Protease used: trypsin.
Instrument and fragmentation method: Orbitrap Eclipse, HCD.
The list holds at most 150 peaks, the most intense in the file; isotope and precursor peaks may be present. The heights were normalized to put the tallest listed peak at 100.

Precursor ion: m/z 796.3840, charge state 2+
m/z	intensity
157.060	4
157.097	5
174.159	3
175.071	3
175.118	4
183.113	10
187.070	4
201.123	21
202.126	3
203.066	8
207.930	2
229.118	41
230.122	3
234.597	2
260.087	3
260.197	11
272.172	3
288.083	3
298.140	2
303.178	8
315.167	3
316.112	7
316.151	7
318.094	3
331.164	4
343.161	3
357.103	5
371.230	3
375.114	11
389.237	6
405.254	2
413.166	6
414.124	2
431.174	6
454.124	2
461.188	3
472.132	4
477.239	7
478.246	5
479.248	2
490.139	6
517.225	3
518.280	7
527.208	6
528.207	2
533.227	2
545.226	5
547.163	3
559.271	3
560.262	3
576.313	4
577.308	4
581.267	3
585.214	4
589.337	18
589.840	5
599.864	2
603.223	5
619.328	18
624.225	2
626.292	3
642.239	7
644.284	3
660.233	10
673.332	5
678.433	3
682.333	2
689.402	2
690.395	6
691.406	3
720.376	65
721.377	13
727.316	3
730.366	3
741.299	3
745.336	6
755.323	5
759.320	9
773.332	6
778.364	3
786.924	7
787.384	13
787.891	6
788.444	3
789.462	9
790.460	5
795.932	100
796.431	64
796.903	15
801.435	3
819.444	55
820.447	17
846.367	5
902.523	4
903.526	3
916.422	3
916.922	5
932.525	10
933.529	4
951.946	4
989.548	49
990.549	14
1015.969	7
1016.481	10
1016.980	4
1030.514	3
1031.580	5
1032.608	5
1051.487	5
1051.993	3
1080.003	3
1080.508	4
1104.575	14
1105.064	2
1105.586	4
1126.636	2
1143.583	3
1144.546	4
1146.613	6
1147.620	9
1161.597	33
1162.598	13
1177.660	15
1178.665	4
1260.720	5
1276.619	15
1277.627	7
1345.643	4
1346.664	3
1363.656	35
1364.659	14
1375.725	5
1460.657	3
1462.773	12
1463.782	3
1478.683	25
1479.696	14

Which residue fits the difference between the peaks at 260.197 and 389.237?
A residue mass of 129.043, that of glutamate (E), matches the observed gap of 129.040.

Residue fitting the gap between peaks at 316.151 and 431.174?
It works out to 115.023, which fits aspartate (D) (residue mass 115.027).

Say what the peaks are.
y2 at 260.197, y3 at 389.237, y4 at 518.280, y5 at 619.328, y6 at 720.376, y7 at 819.444, y8 at 932.525, y9 at 989.548, y10 at 1104.575, y11 at 1161.597, y12 at 1276.619, y13 at 1363.656, y13 2+ at 682.333, y14 at 1478.683, b2 at 229.118, b3 at 316.151, b4 at 431.174, b6 at 603.223, b8 at 773.332, y3-H2O at 371.230, y7-H2O at 801.435, y11-H2O at 1143.583, y13-H2O at 1345.643, y13-H2O 2+ at 673.332, b3-H2O at 298.140, b4-H2O at 413.166, b6-H2O at 585.214, b7-H2O at 642.239, b8-H2O at 755.323, a2 at 201.123, a8 at 745.336, precursor-H2O 2+ at 787.384, int. DS-CO at 175.071, int. DS at 203.066, int. SDG at 260.087, int. DGD at 288.083, int. DSD at 318.094, int. GDGL at 343.161, int. DSDG at 375.114, int. TTEE at 461.188, a2 isotope at 202.126, b2 isotope at 230.122, y6 isotope at 721.377, precursor-H2O 2+ isotope at 787.891, y7 isotope at 820.447, y8 isotope at 933.529, y9 isotope at 990.549, y10 isotope at 1105.586, y11 isotope at 1162.598, y12 isotope at 1277.627, y13 isotope at 1364.659, y14 isotope at 1479.696

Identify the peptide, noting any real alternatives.
IDSDGDGLVTTEELK
Confidence in the match: 99%

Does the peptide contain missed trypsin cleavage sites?
There are none.

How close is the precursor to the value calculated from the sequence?
The calculated m/z equals 796.3885; accordingly, the error equals -5.7 ppm.

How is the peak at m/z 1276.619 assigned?
The peak at m/z 1276.619 comes from y12, that is, the last 12 residues (DGDGLVTTEELK), charge 1+.